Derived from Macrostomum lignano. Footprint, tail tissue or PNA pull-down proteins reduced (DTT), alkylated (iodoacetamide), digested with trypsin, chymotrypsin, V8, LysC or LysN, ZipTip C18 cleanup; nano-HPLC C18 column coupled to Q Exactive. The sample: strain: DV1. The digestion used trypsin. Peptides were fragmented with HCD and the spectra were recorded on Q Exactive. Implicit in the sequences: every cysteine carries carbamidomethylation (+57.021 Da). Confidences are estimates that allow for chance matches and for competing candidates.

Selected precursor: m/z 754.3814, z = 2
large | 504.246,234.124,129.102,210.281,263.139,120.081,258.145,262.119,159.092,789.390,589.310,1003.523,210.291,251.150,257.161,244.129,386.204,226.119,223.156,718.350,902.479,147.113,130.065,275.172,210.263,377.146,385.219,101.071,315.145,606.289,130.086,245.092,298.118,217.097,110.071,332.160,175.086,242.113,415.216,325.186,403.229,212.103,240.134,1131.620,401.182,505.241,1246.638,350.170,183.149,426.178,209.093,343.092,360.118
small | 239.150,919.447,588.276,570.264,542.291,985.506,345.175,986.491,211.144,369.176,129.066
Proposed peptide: NFDKTLAEWQQK - firm
PTMs: none
Share of listed intensity explained: 59%
Measured neutral mass: 1506.748 Da
Peak assignments:
- imm(Q), 101.071
- imm(F), 120.081
- y1-H2O, 129.102
- y1-NH3, 130.086
- y1, 147.113
- imm(W), 159.092
- a2, 234.124
- int(DK), 244.129
- b2-NH3, 245.092
- y2-H2O, 257.161
- y2-NH3, 258.145
- b2, 262.119
- y2, 275.172
- int(WQ), 315.145
- int(DKT), 345.175
- b3-NH3, 360.118
- b3, 377.146
- y3-H2O, 385.219
- y3-NH3, 386.204
- y3, 403.229
- int(TLAE), 415.216
- b4, 505.241
- b5-H2O, 588.276
- y4, 589.310
- b5, 606.289
- y5, 718.350
- y6, 789.390
- y7, 902.479
- b8, 919.447
- y8-H2O, 985.506
- y8-NH3, 986.491
- y8, 1003.523
- y9, 1131.620
- y10, 1246.638